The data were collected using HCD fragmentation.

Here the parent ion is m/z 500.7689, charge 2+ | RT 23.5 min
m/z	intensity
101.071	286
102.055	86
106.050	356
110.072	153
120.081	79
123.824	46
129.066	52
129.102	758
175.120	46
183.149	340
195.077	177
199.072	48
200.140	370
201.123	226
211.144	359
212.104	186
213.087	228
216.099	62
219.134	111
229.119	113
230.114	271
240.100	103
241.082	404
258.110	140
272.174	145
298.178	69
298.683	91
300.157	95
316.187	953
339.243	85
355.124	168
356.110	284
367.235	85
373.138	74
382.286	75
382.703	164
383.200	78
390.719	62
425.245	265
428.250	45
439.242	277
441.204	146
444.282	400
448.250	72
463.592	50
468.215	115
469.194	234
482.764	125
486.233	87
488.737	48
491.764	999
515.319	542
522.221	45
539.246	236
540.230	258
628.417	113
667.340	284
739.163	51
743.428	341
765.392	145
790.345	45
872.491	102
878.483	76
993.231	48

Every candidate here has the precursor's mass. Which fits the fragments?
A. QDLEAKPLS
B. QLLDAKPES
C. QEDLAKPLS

Option: C; peptide: QEDLAKPLS.

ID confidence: 0.99
Assigned peaks: y1 106.050, y2 219.134, y3 316.187, y4 444.282, y5 515.319, y7 743.428, b2 258.110, b3 373.138, b8^2 448.250, y2-H2O 201.123, y3-H2O 298.178, b2-H2O 240.100, b2-NH3 241.082, b3-H2O 355.124, b3-NH3 356.110, b4-H2O 468.215, b4-NH3 469.194, b5-H2O 539.246, b5-NH3 540.230, b6-H2O 667.340, b7-H2O^2 382.703, b8-H2O^2 439.242, a1 101.071, a2 230.114, p-H2O^2 491.764, internal PL-CO 183.149, internal AK 200.140, internal PL 211.144, internal DL 229.119, internal DLA 300.157, internal DLAK 428.250, imm. E 102.055